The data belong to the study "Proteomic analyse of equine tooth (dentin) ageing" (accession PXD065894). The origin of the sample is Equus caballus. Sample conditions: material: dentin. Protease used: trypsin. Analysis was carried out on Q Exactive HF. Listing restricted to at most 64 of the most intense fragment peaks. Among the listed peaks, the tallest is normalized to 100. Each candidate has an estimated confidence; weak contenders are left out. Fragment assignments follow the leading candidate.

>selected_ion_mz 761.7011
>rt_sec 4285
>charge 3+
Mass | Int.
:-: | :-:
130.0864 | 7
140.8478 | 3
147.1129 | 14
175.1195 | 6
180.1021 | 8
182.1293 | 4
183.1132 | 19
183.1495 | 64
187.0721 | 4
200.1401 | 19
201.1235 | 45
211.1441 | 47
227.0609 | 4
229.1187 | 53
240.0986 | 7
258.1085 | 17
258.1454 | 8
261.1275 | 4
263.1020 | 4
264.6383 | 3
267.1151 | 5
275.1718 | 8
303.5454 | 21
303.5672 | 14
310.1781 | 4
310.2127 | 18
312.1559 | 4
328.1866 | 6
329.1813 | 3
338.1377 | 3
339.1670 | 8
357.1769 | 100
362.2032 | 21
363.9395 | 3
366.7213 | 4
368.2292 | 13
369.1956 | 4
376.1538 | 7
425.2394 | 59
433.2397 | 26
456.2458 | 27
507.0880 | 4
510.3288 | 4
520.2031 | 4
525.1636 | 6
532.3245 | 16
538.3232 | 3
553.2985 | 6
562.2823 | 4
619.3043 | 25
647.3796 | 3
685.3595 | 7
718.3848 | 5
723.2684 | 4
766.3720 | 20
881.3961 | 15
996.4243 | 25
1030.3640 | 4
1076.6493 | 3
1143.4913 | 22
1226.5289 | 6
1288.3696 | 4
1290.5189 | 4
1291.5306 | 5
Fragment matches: 130.0864: y1-NH3+; 147.1129: y1+; 183.1495: internal PI-CO; 187.0721: internal GE; 201.1235: a2+; 211.1441: internal PI; 229.1187: b2+; 240.0986: internal EQ-H2O; 258.1085: internal EQ; 258.1454: y2-NH3+; 261.1275: internal IM(+15.99); 263.1020: internal FN(+0.98); 275.1718: y2+; 310.2127: internal VPI; 328.1866: internal IVD; 329.1813: a3+; 339.1670: b3-H2O+; 357.1769: b3+; 362.2032: y3+; 376.1538: internal DIM(+15.99); 425.2394: internal PIVD; 433.2397: y4+; 456.2458: b4+; 525.1636: internal M(+15.99)FN(+0.98)D; 538.3232: internal PIVDI; 553.2985: b5+; 562.2823: y5+; 619.3043: y6+; 685.3595: internal PIVDIM(+15.99); 766.3720: y7+; 881.3961: y8+; 996.4243: y9+; 1143.4913: y10+; 1226.5289: y11-CH4SO+; 1290.5189: y11+; 1291.5306: y11+ isotope
Rank 1: VEQVPIVDIM(+15.99)FN(+0.98)DFGEASQK [99%]
PTMs: oxidation on M10 and deamidation on N12; Formula: C101H155N23O35S; Mass error: +1.7 ppm; Share of listed intensity explained: 79%; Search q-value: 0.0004; Taxon: Equus caballus; Neutral mass: 2282.081 Da; Residues whose order the peaks leave open: V1-E2, I6-I9